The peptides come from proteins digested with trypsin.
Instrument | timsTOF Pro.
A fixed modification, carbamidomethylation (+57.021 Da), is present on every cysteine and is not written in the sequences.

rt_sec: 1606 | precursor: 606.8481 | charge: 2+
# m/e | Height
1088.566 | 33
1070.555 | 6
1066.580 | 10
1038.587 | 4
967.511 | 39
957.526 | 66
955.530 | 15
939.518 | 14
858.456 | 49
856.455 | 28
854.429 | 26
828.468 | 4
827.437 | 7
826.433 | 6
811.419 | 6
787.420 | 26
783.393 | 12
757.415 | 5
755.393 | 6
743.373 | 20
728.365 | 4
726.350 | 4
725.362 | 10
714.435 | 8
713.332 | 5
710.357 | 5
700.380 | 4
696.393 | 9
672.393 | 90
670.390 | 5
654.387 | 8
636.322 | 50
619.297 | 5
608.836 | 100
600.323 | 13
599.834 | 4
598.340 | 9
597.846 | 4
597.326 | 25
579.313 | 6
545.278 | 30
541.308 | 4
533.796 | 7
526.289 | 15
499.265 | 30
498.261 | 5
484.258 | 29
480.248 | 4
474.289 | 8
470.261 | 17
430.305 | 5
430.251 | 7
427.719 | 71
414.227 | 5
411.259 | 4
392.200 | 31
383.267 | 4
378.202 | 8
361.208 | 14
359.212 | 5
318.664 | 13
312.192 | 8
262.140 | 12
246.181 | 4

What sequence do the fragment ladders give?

The precursor is at m/z 606.8481, its charge is 2+, and its neutral mass is 1211.682 Da.

y series (read from the C-terminus; start 19.018, water plus a proton):
y2 246.181: +227.163 = possibly K + V (order not shown)
y4 430.305: +184.124 = possibly A + L/I (order not shown)
y6 714.435: +284.130 = possibly F + H (order not shown)
Delta mass, final y ion to intact peptide (MH+): 498.25 = a gap, not read here

b ladder, starting at 1.007 for a proton, read from the N-terminus:
b ion 499.265: +498.258 = a gap, not read here
b ion 636.322: +137.057 = H
b ion 783.393: +147.071 = F
b ion 854.429: +71.036 = A
b ion 967.511: +113.082 = L/I
b ion 1066.580: +99.069 = V
Step from the last b ion to MH+ less water: 128.10 = K

Reading, N- to C-terminus: [498.258 Da]HFALVK (unresolved stretches are given as masses). Any L could be I.

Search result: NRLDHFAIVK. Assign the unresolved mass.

498.258 = NRLD (calculated 498.255)
Peptide mass: 1211.677 Da (calculated).

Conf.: secure, 98%
Fragment assignments: 246.181 -> y2, 318.664 -> b5++, 392.200 -> b6++, 427.719 -> b7++, 430.305 -> y4, 484.258 -> b8++, 499.265 -> b4, 533.796 -> b9++, 541.308 -> y9-NH3++, 597.846 -> precursor-H2O++, 598.340 -> precursor-NH3++, 619.297 -> b5-NH3, 636.322 -> b5, 714.435 -> y6, 755.393 -> a6, 783.393 -> b6, 826.433 -> a7, 854.429 -> b7, 939.518 -> a8, 967.511 -> b8, 1038.587 -> a9, 1066.580 -> b9